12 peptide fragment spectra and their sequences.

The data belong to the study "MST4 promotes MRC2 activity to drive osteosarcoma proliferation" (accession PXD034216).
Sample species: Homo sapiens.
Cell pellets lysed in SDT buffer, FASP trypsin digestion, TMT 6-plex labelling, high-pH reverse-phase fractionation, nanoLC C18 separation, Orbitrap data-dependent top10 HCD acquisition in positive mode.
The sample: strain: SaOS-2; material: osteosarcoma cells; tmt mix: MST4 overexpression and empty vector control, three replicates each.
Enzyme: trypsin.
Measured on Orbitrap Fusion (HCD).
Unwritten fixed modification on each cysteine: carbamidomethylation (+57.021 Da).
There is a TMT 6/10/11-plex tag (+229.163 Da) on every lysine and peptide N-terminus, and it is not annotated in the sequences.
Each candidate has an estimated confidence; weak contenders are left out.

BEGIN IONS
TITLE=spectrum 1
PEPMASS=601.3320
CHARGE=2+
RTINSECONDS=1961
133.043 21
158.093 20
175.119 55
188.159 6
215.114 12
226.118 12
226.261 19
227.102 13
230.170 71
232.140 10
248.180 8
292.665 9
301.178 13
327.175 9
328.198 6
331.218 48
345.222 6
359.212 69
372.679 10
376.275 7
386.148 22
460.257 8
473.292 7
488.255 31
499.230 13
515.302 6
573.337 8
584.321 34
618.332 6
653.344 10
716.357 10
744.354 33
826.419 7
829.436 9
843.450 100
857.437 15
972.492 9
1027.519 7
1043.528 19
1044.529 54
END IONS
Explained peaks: 175.12 is y1, 232.14 is y2, 345.22 is y3, 618.33 is y5, 843.45 is y7, 359.21 is b1, 584.32 is b3, 744.35 is b4, 857.44 is b5, 158.09 is y1-NH3, 215.11 is y2-NH3, 328.20 is y3-NH3, 826.42 is y7-NH3, 331.22 is a1, 716.36 is a4, 226.12 is internal PQ, 386.15 is internal PQC, 499.23 is internal PQCI, 133.04 is imm(C(cam)), 230.17 is tag ion
Peptide call: EPQCILGR (confident)
Modified residues: only the fixed ones | Mass error: +0.6 ppm | Bond coverage: 6 of 7 | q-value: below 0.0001 | From protein: Kinesin-like protein KIF20B (KIF20B, Q96Q89) | Neutral mass: 1200.649 Da

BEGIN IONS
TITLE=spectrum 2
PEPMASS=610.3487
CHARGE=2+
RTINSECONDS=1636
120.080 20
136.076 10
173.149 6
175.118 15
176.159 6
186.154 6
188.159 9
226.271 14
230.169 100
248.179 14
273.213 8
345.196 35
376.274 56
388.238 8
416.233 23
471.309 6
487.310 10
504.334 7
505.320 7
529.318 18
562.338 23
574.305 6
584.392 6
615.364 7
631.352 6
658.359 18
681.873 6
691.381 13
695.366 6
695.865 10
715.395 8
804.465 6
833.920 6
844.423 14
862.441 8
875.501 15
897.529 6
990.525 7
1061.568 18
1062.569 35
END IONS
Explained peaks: 376.27 is y1, 505.32 is y2, 562.34 is y3, 691.38 is y4, 804.47 is y5, 875.50 is y6, 345.20 is b1, 416.23 is b2, 529.32 is b3, 658.36 is b4, 844.42 is b6, 487.31 is y2-H2O, 388.24 is a2, 230.17 is tag ion
Peptide call: DALEGEK (confident)
Modified residues: only the fixed ones | Mass error: -2.7 ppm | Bond coverage: 6 of 6 | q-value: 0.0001 | From protein: Structural maintenance of chromosomes protein 4 (SMC4, Q9NTJ3) | Neutral mass: 1218.683 Da

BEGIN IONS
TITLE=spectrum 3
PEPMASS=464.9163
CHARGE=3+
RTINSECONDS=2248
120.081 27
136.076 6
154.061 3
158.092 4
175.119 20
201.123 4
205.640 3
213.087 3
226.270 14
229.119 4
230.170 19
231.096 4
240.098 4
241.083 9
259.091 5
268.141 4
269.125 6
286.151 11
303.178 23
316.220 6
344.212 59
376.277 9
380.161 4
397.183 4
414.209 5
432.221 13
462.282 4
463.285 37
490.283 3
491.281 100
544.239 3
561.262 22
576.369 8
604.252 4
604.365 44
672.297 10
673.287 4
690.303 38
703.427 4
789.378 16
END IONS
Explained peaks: 175.12 is y1, 303.18 is y2, 432.22 is y3, 561.26 is y4, 690.30 is y5, 789.38 is y6, 344.21 is b1, 491.28 is b2, 604.37 is b3, 703.43 is b4, 158.09 is y1-NH3, 286.15 is y2-NH3, 414.21 is y3-H2O, 544.24 is y4-NH3, 672.30 is y5-H2O, 316.22 is a1, 463.29 is a2, 576.37 is a3, 201.12 is internal VE-CO, 229.12 is internal VE, 231.10 is internal EE-CO, 241.08 is internal EE-H2O, 259.09 is internal EE, 120.08 is imm(F), 230.17 is tag ion
Peptide call: NFLVEEEQR (confident)
Modified residues: only the fixed ones | Mass error: +1.6 ppm | Bond coverage: 8 of 8 | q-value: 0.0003 | From protein: E3 ubiquitin-protein ligase TRIM21 (TRIM21, P19474) | Neutral mass: 1391.727 Da

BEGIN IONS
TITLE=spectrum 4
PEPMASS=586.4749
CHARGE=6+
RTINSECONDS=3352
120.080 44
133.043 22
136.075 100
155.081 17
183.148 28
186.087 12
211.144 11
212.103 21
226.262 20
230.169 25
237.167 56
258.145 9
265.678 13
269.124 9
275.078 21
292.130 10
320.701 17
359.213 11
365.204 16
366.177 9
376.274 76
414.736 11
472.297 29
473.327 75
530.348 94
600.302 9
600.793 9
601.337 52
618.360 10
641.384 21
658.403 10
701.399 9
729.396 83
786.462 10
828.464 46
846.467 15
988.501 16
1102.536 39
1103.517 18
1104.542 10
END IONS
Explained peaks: 376.27 is y1, 473.33 is y2, 237.17 is y2²⁺, 530.35 is y3, 265.68 is y3²⁺, 658.40 is y4, 786.46 is y6, 359.21 is b1, 472.30 is b2, 601.34 is b3, 729.40 is b4, 828.46 is b5, 988.50 is b6, 1102.54 is b7, 641.38 is y4-NH3, 701.40 is a4, 155.08 is internal GP, 183.15 is internal PI-CO, 186.09 is internal QG, 211.14 is internal PI, 212.10 is internal NP, 258.15 is internal ISG, 269.12 is internal GGPG, 275.08 is internal CN, 292.13 is internal YQ, 366.18 is internal PGPGG, 120.08 is imm(F), 133.04 is imm(C(cam)), 136.08 is imm(Y), 230.17 is tag ion
Peptide call: ELEQVCNPIISGLYQGAGGPGPGGFGAQGPK (fairly confident)
Modified residues: only the fixed ones | Mass error: -2.0 ppm | Bond coverage: 12 of 30 | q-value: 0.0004 | From protein: Heat shock 70 kDa protein 1A (HSPA1A, P0DMV8) | Neutral mass: 3512.806 Da

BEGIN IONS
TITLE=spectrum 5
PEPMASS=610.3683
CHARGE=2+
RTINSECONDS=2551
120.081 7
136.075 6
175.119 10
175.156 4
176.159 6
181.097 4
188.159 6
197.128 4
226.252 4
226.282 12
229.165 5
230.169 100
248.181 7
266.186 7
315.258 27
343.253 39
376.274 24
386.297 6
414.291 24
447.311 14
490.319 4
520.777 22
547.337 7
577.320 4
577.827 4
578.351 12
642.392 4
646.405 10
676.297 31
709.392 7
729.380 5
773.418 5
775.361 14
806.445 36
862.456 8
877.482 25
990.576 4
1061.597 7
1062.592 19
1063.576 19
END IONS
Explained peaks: 376.27 is y1, 447.31 is y2, 578.35 is y3, 709.39 is y4, 806.45 is y5, 877.48 is y6, 343.25 is b1, 414.29 is b2, 773.42 is b5, 315.26 is a1, 386.30 is a2, 230.17 is tag ion
Peptide call: IAPMMAK (confident)
Modified residues: only the fixed ones | Mass error: -1.1 ppm | Bond coverage: 6 of 6 | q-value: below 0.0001 | From protein: Elongin-A (ELOA, Q14241) | Neutral mass: 1218.722 Da

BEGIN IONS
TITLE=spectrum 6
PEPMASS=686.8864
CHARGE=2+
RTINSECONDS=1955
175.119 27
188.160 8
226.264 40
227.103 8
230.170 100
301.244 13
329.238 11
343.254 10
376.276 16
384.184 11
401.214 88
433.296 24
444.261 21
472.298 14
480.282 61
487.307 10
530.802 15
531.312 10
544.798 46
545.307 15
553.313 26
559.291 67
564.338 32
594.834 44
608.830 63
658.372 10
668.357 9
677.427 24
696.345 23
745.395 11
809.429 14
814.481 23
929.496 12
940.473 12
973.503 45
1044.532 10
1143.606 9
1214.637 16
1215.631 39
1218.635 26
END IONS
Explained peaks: 376.28 is y1, 433.30 is y2, 564.34 is y3, 677.43 is y4, 814.48 is y5, 929.50 is y6, 1044.53 is y7, 329.24 is b1, 444.26 is b2, 559.29 is b3, 696.35 is b4, 809.43 is b5, 940.47 is b6, 301.24 is a1, 668.36 is a4, 230.17 is tag ion
Peptide call: VDDHLMGK (confident)
Modified residues: only the fixed ones | Mass error: -0.3 ppm | Bond coverage: 7 of 7 | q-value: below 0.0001 | From protein: Luc7-like protein 3 (LUC7L3, O95232) | Neutral mass: 1371.758 Da

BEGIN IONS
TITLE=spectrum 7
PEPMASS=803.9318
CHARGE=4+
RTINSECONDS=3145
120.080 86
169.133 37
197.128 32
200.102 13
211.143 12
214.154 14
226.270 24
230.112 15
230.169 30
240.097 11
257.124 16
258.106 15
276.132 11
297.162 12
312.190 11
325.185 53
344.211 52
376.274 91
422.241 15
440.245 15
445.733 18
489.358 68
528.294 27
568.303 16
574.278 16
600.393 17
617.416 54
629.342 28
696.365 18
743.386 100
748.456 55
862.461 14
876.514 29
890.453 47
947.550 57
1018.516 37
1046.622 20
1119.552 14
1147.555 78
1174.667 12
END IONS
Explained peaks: 376.27 is y1, 489.36 is y2, 617.42 is y3, 748.46 is y4, 876.51 is y5, 947.55 is y6, 1046.62 is y7, 1174.67 is y8, 344.21 is b1, 528.29 is b3, 629.34 is b4, 743.39 is b5, 890.45 is b6, 1018.52 is b7, 1147.56 is b8, 600.39 is y3-NH3, 862.46 is a6, 1119.55 is a8, 169.13 is internal PV-CO, 197.13 is internal PV, 200.10 is internal AQ, 211.14 is internal PL, 230.11 is internal TQ, 240.10 is internal QE-H2O, 257.12 is internal QQ, 258.11 is internal QE, 276.13 is internal FQ, 312.19 is internal PLT, 325.19 is internal PVQ, 422.24 is internal PVQP, 440.25 is internal QPLT, 568.30 is internal PLTQQ, 696.37 is internal PLTQQQ, 120.08 is imm(F), 230.17 is tag ion
Peptide call: NPSTNFQEPVQPLTQQQVAQMQLK (confident)
Modified residues: only the fixed ones | Mass error: -2.6 ppm | Bond coverage: 15 of 23 | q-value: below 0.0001 | From protein: Spermidine synthase (SRM, P19623) | Neutral mass: 3211.698 Da

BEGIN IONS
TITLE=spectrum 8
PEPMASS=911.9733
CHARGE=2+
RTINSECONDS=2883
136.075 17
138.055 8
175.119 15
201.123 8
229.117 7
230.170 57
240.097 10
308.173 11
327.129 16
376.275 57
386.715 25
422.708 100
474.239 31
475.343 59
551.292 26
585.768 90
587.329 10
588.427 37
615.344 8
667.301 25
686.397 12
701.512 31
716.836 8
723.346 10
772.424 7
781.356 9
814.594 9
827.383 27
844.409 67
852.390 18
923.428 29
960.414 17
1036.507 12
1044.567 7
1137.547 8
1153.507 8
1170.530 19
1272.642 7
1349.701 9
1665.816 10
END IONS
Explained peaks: 175.12 is y1, 551.29 is y5, 1036.51 is y9, 1137.55 is y10, 1349.70 is y12, 474.24 is b2, 587.33 is b3, 686.40 is b4, 1272.64 is b9, 230.17 is tag ion
Peptide call: EDIVTEQIDFSAAR (fairly confident)
Modified residues: only the fixed ones | Mass error: +0.5 ppm | Bond coverage: 6 of 13 | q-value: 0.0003 | From protein: PALM2-AKAP2 fusion protein (PALM2AKAP2, Q9Y2D5) | Neutral mass: 1821.932 Da

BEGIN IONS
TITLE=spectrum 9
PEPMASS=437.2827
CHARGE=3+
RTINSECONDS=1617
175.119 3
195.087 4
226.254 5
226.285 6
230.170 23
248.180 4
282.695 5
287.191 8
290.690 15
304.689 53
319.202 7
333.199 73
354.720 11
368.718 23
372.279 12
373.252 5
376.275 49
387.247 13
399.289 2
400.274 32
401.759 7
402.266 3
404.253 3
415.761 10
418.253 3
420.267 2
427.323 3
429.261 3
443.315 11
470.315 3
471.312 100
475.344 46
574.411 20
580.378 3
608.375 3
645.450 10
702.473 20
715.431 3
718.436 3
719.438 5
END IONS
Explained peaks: 376.28 is y1, 475.34 is y2, 574.41 is y3, 645.45 is y4, 702.47 is y5, 420.27 is y6²⁺, 287.19 is b1, 400.27 is b2, 471.31 is b3, 608.38 is b4, 304.69 is b4²⁺, 333.20 is b5²⁺, 368.72 is b6²⁺, 418.25 is b7²⁺, 372.28 is a2, 443.32 is a3, 580.38 is a4, 195.09 is internal HG, 230.17 is tag ion
Peptide call: GIAHGAVVK (confident)
Modified residues: only the fixed ones | Mass error: -1.6 ppm | Bond coverage: 8 of 8 | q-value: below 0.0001 | From protein: Zinc finger protein 644 (ZNF644, Q9H582) | Neutral mass: 1308.826 Da

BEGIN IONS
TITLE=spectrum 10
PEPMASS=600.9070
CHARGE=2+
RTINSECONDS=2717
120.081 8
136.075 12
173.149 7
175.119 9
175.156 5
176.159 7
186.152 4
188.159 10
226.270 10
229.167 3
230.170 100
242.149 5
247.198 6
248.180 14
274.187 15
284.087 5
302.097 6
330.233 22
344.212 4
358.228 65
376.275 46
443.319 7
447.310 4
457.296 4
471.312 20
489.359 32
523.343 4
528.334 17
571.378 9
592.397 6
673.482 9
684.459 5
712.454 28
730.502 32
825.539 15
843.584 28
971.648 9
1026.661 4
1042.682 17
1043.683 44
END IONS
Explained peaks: 376.28 is y1, 489.36 is y2, 673.48 is y4, 730.50 is y5, 843.58 is y6, 358.23 is b1, 471.31 is b2, 528.33 is b3, 712.45 is b5, 825.54 is b6, 330.23 is a1, 443.32 is a2, 684.46 is a5, 592.40 is precursor-NH3²⁺, 242.15 is internal LGA, 230.17 is tag ion
Peptide call: QLGAILK (fairly confident)
Modified residues: only the fixed ones | Mass error: -1.1 ppm | Bond coverage: 5 of 6 | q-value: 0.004 | From protein: Malonyl-CoA-acyl carrier protein transacylase, mitochondrial (MCAT, Q8IVS2) | Neutral mass: 1199.799 Da

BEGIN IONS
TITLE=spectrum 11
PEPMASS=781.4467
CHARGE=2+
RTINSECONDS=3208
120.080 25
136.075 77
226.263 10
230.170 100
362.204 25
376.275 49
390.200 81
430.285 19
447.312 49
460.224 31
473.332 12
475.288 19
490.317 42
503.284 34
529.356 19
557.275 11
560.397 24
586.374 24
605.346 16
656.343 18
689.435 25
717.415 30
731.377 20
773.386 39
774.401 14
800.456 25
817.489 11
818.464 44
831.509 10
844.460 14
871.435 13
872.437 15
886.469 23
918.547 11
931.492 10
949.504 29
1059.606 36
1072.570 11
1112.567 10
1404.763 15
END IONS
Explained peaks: 376.28 is y1, 490.32 is y2, 605.35 is y3, 831.51 is y5, 1059.61 is y7, 390.20 is b1, 503.28 is b2, 731.38 is b4, 844.46 is b5, 1072.57 is b7, 362.20 is a1, 475.29 is a2, 230.17 is tag ion
Peptide call: CLPMILDNK (confident)
Modified residues: only the fixed ones | Mass error: +1.0 ppm | Bond coverage: 7 of 8 | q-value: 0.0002 | From protein: Condensin-2 complex subunit G2 (NCAPG2, Q86XI2) | Neutral mass: 1560.879 Da

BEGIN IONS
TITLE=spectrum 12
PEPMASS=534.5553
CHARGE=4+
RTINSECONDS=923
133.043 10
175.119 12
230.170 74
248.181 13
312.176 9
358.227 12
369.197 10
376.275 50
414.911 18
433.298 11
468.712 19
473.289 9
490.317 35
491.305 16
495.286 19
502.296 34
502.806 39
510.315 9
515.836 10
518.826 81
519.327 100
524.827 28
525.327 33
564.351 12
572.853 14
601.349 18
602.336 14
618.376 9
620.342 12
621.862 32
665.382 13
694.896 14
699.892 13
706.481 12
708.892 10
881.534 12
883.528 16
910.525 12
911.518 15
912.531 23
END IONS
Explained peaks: 376.28 is y1, 490.32 is y2, 618.38 is y3, 564.35 is b6²⁺, 621.86 is b7²⁺, 414.91 is b7³⁺, 665.38 is b8²⁺, 708.89 is b9²⁺, 473.29 is y2-NH3, 601.35 is y3-NH3, 699.89 is b9-H2O²⁺, 230.17 is tag ion
Peptide call: KRPATDDSSTQNK (confident)
Modified residues: only the fixed ones | Mass error: -1.4 ppm | Bond coverage: 7 of 12 | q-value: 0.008 | From protein: Cyclin-dependent kinase inhibitor 1B (CDKN1B, P46527) | Neutral mass: 2134.192 Da